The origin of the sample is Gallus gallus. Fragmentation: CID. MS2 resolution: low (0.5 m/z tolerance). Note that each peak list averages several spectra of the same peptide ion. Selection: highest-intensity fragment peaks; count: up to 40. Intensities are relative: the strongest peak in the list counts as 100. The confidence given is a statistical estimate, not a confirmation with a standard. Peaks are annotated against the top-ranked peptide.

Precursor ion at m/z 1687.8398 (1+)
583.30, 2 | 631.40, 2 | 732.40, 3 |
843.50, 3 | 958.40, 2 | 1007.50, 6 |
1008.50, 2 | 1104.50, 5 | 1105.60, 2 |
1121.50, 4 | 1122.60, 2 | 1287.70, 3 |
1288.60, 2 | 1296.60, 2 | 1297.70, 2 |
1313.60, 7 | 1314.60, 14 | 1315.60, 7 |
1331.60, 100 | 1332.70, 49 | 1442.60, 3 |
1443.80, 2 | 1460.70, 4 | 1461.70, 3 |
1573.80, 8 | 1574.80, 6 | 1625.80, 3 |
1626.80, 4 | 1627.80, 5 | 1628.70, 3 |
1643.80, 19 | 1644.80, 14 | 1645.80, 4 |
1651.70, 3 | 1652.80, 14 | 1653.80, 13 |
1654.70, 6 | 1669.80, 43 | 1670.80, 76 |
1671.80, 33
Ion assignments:
ion	m/z
y9	1007.50
y10 +N	1121.50
y12 +PI	1331.60
y13 +E	1460.70
y14 +L	1573.80
b13	1314.60
b13-H2O	1296.60
precursor-H2O	1669.80
precursor-NH3	1670.80
y9 isotope	1008.50
y10 isotope	1122.60
b13-H2O isotope	1297.70
b13 isotope	1315.60
y12 isotope	1332.70
y13 isotope	1461.70
y14 isotope	1574.80
Match: GGLEPINFQTAADQAR (confident, 99%)
Modifications: none | Chemical formula: C72H114N22O25 | Monoisotopic mass: 1686.8325 Da | Explained intensity: 68% | Protein's organism: Gallus gallus | Order not fixed by the main ion series: P5-I6, F8-D13, Q14-R16